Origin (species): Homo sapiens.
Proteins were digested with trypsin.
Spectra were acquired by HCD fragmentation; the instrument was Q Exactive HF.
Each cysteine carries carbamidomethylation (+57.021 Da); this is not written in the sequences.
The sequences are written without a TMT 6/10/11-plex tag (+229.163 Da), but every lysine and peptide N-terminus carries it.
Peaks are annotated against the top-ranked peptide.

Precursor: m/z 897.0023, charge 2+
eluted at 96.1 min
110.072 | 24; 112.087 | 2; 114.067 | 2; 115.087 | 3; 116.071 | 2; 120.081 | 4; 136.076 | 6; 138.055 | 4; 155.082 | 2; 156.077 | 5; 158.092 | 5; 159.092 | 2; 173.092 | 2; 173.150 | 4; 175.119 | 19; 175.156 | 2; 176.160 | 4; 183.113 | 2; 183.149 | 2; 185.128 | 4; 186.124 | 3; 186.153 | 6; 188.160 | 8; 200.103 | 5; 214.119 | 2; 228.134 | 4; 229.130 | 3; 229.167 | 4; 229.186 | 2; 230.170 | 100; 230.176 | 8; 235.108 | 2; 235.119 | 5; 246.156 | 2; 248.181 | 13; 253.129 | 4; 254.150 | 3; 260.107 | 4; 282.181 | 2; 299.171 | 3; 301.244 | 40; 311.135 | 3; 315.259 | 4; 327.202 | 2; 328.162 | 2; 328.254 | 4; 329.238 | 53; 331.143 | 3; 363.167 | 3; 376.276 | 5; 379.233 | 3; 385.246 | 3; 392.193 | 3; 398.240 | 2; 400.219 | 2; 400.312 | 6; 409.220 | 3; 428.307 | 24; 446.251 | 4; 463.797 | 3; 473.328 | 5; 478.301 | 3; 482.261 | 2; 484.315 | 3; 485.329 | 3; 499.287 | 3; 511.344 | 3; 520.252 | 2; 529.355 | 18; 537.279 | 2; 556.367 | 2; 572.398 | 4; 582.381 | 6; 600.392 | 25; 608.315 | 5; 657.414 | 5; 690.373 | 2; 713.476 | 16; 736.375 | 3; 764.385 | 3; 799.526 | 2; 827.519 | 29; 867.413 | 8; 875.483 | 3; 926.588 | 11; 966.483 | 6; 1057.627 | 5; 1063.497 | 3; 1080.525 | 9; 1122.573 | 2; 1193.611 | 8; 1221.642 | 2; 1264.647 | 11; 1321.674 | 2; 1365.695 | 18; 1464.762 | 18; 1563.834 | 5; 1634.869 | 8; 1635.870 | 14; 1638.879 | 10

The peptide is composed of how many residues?
Residue count: 14.

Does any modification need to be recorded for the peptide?
No modifications to list.

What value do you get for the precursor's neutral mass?
1791.990 Da. Working: subtract the proton mass 1.00728 from the m/z, then multiply by 2.

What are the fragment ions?
175.119 is y1 +R, 246.156 is y2 +A, 409.220 is y3 +Y, 537.279 is y4 +Q, 608.315 is y5 +A, 736.375 is y6 +Q, 867.413 is y7 +M, 966.483 is y8 +V, 1080.525 is y9 +N, 1193.611 is y10 +L, 1264.647 is y11 +A, 1365.695 is y12 +T, 1464.762 is y13 +V, 329.238 is b1 +V, 428.307 is b2 +V, 529.355 is b3 +T, 600.392 is b4 +A, 713.476 is b5 +L, 827.519 is b6 +N, 926.588 is b7 +V, 1057.627 is b8 +M, 158.092 is y1-NH3, 229.130 is y2-NH3, 392.193 is y3-NH3, 520.252 is y4-NH3, 1063.497 is y9-NH3, 511.344 is b3-H2O, 582.381 is b4-H2O, 301.244 is a1, 400.312 is a2, 572.398 is a4, 799.526 is a6, 155.082 is int(TA-H2O), 173.092 is int(TA), 185.128 is int(AL), 186.124 is int(NV-CO), 200.103 is int(QA), 214.119 is int(NV), 228.134 is int(LN), 235.108 is int(YA), 260.107 is int(MQ), 299.171 is int(ALN), 327.202 is int(LNV), 328.162 is int(QAQ), 331.143 is int(MQA), 363.167 is int(AQY), 385.246 is int(VTAL), 398.240 is int(ALNV), 400.219 is int(TALN), 112.087 is Imm-R-NH3, 136.076 is Imm-Y, 230.170 is intact tag

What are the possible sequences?
VVTALNVMQAQYAR
Confidence in the match: high
Close rivals: -